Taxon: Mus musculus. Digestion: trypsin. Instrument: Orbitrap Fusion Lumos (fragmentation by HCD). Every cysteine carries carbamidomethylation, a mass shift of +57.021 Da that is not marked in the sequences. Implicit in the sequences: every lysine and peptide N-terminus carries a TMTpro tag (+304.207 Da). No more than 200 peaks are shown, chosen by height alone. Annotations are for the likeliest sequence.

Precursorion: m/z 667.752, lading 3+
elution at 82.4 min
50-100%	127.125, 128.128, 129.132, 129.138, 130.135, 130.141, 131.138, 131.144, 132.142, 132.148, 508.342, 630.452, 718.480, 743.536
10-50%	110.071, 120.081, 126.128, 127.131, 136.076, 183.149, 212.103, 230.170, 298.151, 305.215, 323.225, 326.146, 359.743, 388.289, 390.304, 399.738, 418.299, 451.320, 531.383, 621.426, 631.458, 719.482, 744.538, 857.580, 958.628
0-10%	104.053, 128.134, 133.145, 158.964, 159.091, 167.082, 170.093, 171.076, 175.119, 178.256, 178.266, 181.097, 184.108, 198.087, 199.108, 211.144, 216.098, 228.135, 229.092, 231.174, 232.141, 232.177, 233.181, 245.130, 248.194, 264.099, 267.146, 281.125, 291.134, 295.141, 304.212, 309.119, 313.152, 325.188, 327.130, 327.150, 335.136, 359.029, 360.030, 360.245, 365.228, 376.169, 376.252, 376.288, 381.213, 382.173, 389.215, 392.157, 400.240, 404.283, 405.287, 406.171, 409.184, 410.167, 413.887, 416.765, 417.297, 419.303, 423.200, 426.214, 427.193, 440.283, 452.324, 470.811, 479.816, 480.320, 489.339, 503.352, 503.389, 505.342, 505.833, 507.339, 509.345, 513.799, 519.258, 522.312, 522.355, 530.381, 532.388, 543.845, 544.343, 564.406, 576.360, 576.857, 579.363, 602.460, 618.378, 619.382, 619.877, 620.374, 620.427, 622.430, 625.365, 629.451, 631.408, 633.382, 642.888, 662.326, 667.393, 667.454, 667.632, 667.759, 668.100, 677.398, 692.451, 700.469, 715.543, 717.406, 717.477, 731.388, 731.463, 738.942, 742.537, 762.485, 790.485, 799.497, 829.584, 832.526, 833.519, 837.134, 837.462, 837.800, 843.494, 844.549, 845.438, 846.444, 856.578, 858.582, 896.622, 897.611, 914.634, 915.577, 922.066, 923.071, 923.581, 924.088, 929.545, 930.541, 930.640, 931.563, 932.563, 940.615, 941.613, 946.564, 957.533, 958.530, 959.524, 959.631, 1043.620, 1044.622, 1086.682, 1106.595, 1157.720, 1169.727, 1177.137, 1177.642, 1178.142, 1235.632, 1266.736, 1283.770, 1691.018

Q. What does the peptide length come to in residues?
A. A total of 13 residues.

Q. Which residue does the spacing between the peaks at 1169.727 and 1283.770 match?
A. The peaks are 114.043 apart, matching asparagine (N) with residue mass 114.043.

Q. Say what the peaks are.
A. y1 +K 451.32, y2 +G 508.34, y3 +L 621.43, y4 +P 718.48, y4^2+ 359.74, y5 +N 832.53, y5^2+ 416.77, y6 +N 946.56, y7 +P 1043.62, y7^2+ 522.31, b1 +I 418.30, b2 +L 531.38, b3 +V 630.45, b4 +L 743.54, b5 +N 857.58, b6 +T 958.63, b8 +PN 1169.73, b9 +N 1283.77, y4-18 700.47, y6-17 929.55, y7-17^2+ 513.80, y10-18^2+ 677.40, b6-18 940.62, b9-17 1266.74, a1 390.30, a2 503.39, a3 602.46, a4 715.54, a5 829.58, int(TP-18) 181.10, int(PL-28) 183.15, int(PN-28) 184.11, int(NT-18) 198.09, int(TP) 199.11, int(PL) 211.14, int(PN) 212.10, int(NT) 216.10, int(LN) 228.14, int(NN) 229.09, int(NTP-18) 295.14, int(NTP) 313.15, int(NPL) 325.19, int(PNN) 326.15, int(PNNP) 423.20, int(NTPN) 427.19, intact tag 305.22, reporter 126.13, reporter 127.13, reporter 127.13, reporter 128.13, reporter 128.13, reporter 129.13, reporter 129.14, reporter 130.14, reporter 130.14, reporter 131.14, reporter 131.14, reporter 132.14, reporter 132.15, reporter 133.15, int(PNN) 13C 327.15, y4^2+ 13C 360.25, b1 13C 419.30, y1 13C 452.32, y2 13C 509.35, b2 13C 532.39, y3 13C 622.43, b3 13C 631.46, y4 13C 719.48, b4 13C 744.54, b5 13C 858.58, y6-17 13C 930.54, b6-18 13C 941.61, b6 13C 959.63, y7 13C 1044.62

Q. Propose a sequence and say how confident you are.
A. ILVLNTPNNPLGK
P(correct): 0.99